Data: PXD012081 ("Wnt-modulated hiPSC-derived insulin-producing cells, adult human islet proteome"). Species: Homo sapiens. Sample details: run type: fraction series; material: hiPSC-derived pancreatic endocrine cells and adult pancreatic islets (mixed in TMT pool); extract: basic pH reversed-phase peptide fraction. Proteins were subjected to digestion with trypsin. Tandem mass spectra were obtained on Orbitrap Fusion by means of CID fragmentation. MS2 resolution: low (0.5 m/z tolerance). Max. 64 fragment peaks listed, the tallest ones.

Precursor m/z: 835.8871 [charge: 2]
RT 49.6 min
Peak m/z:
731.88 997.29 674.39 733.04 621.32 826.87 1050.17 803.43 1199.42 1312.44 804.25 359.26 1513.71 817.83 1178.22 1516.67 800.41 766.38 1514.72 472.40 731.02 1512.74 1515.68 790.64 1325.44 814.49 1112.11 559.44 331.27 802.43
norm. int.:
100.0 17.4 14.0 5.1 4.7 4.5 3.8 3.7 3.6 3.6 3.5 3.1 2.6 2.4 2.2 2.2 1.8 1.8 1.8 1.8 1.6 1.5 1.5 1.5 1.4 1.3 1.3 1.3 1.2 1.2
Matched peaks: y7 = 621.32; y10 = 997.29; y12 = 1199.42; y13 = 1312.44; b1 = 359.26; b4 = 674.39; b7 = 1050.17; b9 = 1178.22; b10 = 1325.44; p-H2O 2+ = 826.87
Sequences that fit:
  [+229.1629]-ELSDSC[+57.0215]EGAFGGGR (confidence 0.99)
Mods: a TMT 6/10/11-plex tag on the N-terminus and carbamidomethylation on C6 | Formula: C65[13C]4H108N19[15N]O26S | Error: +1.6 ppm | Bonds covered: 6 of 13 | Protein match: Serine/threonine-protein kinase WNK2 (WNK2, Q9Y3S1) | Location: 1148-1161 | Taxon: Homo sapiens | Precursor neutral mass: 1669.760 Da